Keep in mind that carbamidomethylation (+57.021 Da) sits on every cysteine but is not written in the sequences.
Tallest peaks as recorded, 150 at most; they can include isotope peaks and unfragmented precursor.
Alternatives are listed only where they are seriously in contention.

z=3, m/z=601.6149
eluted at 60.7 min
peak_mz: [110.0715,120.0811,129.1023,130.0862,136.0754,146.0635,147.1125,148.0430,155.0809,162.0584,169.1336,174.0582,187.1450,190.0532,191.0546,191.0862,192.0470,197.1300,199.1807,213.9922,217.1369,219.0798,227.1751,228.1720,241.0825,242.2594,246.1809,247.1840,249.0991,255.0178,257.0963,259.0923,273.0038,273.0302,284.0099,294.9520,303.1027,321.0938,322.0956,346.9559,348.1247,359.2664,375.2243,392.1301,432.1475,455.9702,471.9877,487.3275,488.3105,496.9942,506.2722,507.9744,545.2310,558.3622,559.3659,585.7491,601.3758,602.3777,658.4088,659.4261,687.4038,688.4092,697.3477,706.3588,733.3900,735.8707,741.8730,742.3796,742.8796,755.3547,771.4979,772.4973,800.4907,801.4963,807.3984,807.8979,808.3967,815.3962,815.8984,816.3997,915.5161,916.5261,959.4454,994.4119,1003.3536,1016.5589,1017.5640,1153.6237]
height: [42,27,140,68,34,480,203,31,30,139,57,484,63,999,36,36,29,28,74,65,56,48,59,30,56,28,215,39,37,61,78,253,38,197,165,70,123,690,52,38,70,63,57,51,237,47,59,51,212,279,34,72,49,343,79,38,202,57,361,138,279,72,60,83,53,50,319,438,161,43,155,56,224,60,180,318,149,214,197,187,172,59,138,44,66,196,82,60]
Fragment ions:
y(1) +K 147.11
y(2) +V 246.18
y(3) +I 359.27
y(4) +Q 487.33
y(5) +A 558.36
y(6) +E 687.40
y(7) +L 800.49
y(8) +D 915.52
y(9) +T 1016.56
y(10) +H 1153.62
y(12)²⁺ +EE 706.36
y(13)²⁺ +A 741.87
y(14)²⁺ +M 807.40
b(1) +(+42.01)-M(+15.99) 190.05
b(2) +M 321.09
b(3) +A 392.13
b(8) 1003.35
y(1)-H2O 129.10
y(1)-NH3 130.09
y(2)-H2O 228.17
y(12)-H2O²⁺ 697.35
b(2)-CH4SO 257.10
a(1) 162.06
int EE-H2O 241.08
int EE 259.09
immonium H 110.07
b(1)+i 191.05
y(2)+i 247.18
b(2)+i 322.10
y(5)+i 559.37
y(6)+i 688.41
y(13)²⁺+i 742.38
y(13)²⁺+2i 742.88
y(7)+i 801.50
y(14)²⁺+i 807.90
y(14)²⁺+2i 808.40
y(8)+i 916.53
y(9)+i 1017.56
Proposed peptide: (+42.01)-M(+15.99)MAEEHTDLEAQIVK
Probability correct: 55%
Also possible: (+42.01)-MM(+15.99)AEEHTDLEAQIVK 45%
Same sequence; the site is what is uncertain.
Protein match: Caveolin-3 (CAV3, P56539); Protein positions: 1-15; Organism: Homo sapiens; Precursor neutral mass: 1801.823 Da

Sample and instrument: Material from Homo sapiens was analysed. Protease for the digest: trypsin. For these spectra the fragmentation method was HCD.